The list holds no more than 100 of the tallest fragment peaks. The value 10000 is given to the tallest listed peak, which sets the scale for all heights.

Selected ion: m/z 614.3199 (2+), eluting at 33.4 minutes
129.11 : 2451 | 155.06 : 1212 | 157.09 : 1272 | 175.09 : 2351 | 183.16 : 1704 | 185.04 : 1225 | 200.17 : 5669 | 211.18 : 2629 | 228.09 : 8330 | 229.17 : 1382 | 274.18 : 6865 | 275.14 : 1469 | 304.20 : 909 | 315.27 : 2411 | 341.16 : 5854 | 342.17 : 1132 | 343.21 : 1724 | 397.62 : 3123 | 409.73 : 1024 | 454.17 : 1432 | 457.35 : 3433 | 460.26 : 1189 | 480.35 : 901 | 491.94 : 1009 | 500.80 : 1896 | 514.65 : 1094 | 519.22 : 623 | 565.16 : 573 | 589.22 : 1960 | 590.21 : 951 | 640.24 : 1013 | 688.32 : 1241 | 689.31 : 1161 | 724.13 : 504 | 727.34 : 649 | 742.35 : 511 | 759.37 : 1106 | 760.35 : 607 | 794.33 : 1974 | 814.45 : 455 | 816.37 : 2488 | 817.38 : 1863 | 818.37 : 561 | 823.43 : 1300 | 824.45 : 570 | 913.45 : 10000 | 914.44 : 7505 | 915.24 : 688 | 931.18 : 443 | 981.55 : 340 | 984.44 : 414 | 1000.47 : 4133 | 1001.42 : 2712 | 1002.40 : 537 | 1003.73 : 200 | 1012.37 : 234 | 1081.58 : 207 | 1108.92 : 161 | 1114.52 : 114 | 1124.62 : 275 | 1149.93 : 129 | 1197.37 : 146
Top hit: NLSPGAVEADVR
Match confidence: 0.99
PTMs: none
Chemical formula: C51H86N16O19
Monoisotopic mass: 1226.6255 Da
Mass error: -0.2 ppm
Cleavages seen: 9 of 11
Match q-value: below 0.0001
Order taken from the database: N1-L2, A9-D10
Interpreted peaks: 157.09 y1-H2O, 175.09 y1, 200.17 a2, 211.18 b2-NH3, 228.09 b2, 274.18 y2, 315.27 b3, 457.35 y9++, 460.26 y4, 491.94 y10-H2O++, 500.80 y10++, 589.22 y5, 590.21 y5 isotope, 688.32 y6, 742.35 y7-NH3, 759.37 y7, 760.35 y7 isotope, 816.37 y8, 913.45 y9, 914.44 y9 isotope, 1000.47 y10, 1001.42 y10 isotope

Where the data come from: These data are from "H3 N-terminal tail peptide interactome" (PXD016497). The sample was obtained from Xenopus laevis. The sample was digested using trypsin. MS instrument: Orbitrap Fusion | fragmentation: HCD. The fragment scans are low resolution (about ±0.5 m/z).